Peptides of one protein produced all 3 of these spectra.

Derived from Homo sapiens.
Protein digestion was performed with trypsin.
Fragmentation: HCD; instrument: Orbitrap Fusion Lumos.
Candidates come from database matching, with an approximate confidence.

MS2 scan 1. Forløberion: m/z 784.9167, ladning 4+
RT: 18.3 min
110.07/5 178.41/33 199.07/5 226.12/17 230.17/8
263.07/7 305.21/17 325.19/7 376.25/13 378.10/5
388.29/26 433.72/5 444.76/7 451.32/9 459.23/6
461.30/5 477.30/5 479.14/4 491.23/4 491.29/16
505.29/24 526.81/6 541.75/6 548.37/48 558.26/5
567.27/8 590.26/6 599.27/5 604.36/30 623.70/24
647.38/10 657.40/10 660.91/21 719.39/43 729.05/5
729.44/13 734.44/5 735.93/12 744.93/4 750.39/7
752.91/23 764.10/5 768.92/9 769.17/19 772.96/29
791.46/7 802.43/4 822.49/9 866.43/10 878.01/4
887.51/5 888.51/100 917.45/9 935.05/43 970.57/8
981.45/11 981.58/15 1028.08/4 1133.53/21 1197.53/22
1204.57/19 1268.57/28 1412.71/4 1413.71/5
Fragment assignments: y1 451.32 | y2 548.37 | y4 734.44 | y5 791.46 | y6 888.51 | y6++ 444.76 | y7++ 660.91 | y8++ 729.44 | y9++ 772.96 | y10++ 822.49 | y12++ 935.05 | y12+++ 623.70 | y13++ 970.57 | y13+++ 647.38 | y14++ 1028.08 | b1 376.25 | b2 505.29 | b3 604.36 | b4 719.39 | b5 866.43 | b6 981.45 | b8 1197.53 | b9 1268.57 | b15+++ 750.39 | y11-NH3++ 878.01 | b5-CH4SO 802.43 | b6-CH4SO 917.45 | b8-CH4SO 1133.53 | b9-CH4SO 1204.57 | a2 477.30 | prec-CH4SO++++ 768.92 | PQ internal 226.12 | DM[+15.9949] internal 263.07 | PQV internal 325.19 | DM[+15.9949]D internal 378.10 | DM[+15.9949]DT internal 479.14 | SHK[+304.2071] internal 657.40 | PQVSHK[+304.2071] internal 981.58 | imm H 110.07 | intact tag 305.21 | prec-CH4SO++++ iso1 769.17
Proposed peptide: [+304.2071]-AEVDM[+15.9949]DTDAPQVSHK[+304.2071]PGGEPK[+304.2071] (almost certain)

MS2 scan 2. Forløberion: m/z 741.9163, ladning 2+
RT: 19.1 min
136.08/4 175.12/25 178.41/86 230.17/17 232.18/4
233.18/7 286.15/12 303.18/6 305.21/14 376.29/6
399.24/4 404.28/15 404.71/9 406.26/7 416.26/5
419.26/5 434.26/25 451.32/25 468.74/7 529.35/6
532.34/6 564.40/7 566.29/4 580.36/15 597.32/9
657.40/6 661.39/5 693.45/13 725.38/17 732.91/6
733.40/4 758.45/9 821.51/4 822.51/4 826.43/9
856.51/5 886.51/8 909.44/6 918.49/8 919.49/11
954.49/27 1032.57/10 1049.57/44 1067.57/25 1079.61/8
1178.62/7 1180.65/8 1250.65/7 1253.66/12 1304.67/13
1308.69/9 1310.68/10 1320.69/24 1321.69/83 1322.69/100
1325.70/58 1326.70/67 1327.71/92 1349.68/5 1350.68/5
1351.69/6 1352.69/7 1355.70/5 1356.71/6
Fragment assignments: y1 175.12 | y2 303.18 | y3 416.26 | y4 529.35 | y5 657.40 | y6 758.45 | y7 886.51 | y8 1049.57 | b1 434.26 | b2 597.32 | b3 725.38 | b4 826.43 | b5 954.49 | b6 1067.57 | b7 1180.65 | y2-NH3 286.15 | y3-NH3 399.24 | a1 406.26 | prec-H2O++ 732.91 | prec-NH3++ 733.40 | imm Y 136.08 | intact tag 305.21
Proposed peptide: [+304.2071]-EYQTQLIQR (almost certain)

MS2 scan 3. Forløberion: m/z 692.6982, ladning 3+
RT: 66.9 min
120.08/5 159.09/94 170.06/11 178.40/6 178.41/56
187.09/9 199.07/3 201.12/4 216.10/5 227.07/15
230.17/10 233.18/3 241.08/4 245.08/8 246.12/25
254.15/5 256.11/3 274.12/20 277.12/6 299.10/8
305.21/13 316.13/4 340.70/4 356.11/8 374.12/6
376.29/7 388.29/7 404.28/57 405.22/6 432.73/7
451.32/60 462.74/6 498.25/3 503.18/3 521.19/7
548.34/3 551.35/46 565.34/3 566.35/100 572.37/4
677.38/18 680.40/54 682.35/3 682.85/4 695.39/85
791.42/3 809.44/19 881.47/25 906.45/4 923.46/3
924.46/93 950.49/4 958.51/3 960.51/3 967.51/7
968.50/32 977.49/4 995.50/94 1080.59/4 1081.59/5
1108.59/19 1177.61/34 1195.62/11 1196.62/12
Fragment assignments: y1 451.32 | y2 566.35 | y3 695.39 | y4 881.47 | y5 968.50 | y6 1081.59 | b1 404.28 | b2 551.35 | b3 680.40 | b4 809.44 | b5 924.46 | b6 995.50 | b7 1108.59 | b8 1195.62 | y2-H2O 548.34 | y3-H2O 677.38 | y4-NH3++ 432.73 | y5-H2O 950.49 | b4-H2O 791.42 | b5-H2O 906.45 | b6-H2O 977.49 | b8-H2O 1177.61 | a1 376.29 | a6 967.51 | a7 1080.59 | LS internal 201.12 | ED-H2O internal 227.07 | ED internal 245.08 | SW-CO internal 246.12 | SW-H2O internal 256.11 | SW internal 274.12 | FE internal 277.12 | WE internal 316.13 | EED-H2O internal 356.11 | EED internal 374.12 | FEED internal 521.19 | imm F 120.08 | imm W 159.09 | intact tag 305.21 | b8 iso1 1196.62
Proposed peptide: [+304.2071]-VFEEDALSWEDK[+304.2071] (almost certain)

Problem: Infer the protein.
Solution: Cytoplasmic dynein 1 heavy chain 1 (DYNC1H1, Q14204).